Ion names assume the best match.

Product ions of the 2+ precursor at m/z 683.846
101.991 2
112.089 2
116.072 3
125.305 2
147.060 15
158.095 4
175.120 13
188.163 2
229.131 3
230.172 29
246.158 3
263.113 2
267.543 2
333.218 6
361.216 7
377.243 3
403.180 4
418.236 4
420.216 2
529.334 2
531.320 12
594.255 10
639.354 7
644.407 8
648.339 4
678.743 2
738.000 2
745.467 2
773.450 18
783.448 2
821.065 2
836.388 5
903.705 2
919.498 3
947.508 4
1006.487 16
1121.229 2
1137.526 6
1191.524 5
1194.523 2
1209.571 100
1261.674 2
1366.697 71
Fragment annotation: 175.120: y(1) | 246.158: y(2) | 594.255: y(4) | 836.388: y(6) | 1006.487: y(8) | 361.216: b(1) | 418.236: b(2) | 531.320: b(3) | 644.407: b(4) | 773.450: b(5) | 947.508: b(6) | 158.095: y(1)-17 | 229.131: y(2)-17 | 403.180: y(3)-17 | 333.218: a(1) | 919.498: a(6) | 1366.697: precursor | 112.089: Imm-R-17 | 230.172: cleaved tag
Proposed peptide: [TMT6plex]-MGLLEC[Propionamide]C[Propionamide]AR
Confidence in the match: very strong, 99%
Modified residues: a TMT 6/10/11-plex tag on the N-terminus, propionamide on C6 and propionamide on C7 | Molecular formula: C53[13C]4H100N15[15N]O16S3 | Monoisotopic mass: 1365.6770 Da | Share of listed intensity explained: 56% | Bond coverage: 8 of 8 | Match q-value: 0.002 | Residues the ladder does not order: none

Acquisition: Material from Mus musculus was analysed. The study asks how loss of fatty acid 2-hydroxylase (FA2H), the cause of spastic paraplegia 35, changes the protein make-up of central nervous system myelin. Brain myelin from wild-type and FA2H knockout mice aged 6, 13 and 17 months was compared by TMT-labelled quantitative proteomics. Experimental condition: material: brain myelin; mixed conditions: wild type and FA2H knockout at 6, 13 and 17 months. Protease: trypsin. The mass spectrometer was LTQ Orbitrap Velos. Fragment peaks have been charge-reduced to 1+ wherever their charge could be determined.